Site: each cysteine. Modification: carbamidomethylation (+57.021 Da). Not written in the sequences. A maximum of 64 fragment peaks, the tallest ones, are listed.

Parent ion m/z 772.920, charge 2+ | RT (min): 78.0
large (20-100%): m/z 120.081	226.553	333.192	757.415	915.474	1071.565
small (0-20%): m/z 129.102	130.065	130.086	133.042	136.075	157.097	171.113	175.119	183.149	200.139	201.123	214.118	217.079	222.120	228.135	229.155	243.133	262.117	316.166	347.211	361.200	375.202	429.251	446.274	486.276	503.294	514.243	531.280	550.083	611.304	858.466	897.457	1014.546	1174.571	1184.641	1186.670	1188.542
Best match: VGGFLGVGTPEGIVDK
Certainty: firm
Other contenders: nothing close
Mods: none
Chemical formula: C70H113N17O22
Monoisotopic mass: 1543.8246 Da
Backbone bonds with an ion: 8 of 15
From protein: Acetate CoA-transferase subunit alpha (CBS1_00055, A0ABX5QPI7)
Taxon: Fervidobacterium changbaicum
Residues whose order the peaks leave open: V1-G2, F4-G6, P10-G12, V14-K16
Assignments: y7 (757.415), y8 (858.466), y9 (915.474), y10 (1014.546), b2 (157.097), b3 (214.118), b12 (1071.565), b13 (1184.641), y1-NH3 (130.086), y9-H2O (897.457), a2 (129.102), int LG (171.113), int GGFL (375.202), int PEGIVD (611.304), imm(F) (120.081)

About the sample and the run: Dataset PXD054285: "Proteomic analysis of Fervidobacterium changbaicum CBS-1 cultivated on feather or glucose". Biological source: Fervidobacterium changbaicum. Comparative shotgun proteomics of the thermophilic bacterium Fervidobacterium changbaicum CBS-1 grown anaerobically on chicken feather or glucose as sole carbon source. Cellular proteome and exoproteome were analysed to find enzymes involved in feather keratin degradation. Recorded for this sample: strain: CBS-1; genome: CP026721. For digestion, trypsin was used. Which instrument? Orbitrap Exploris 480.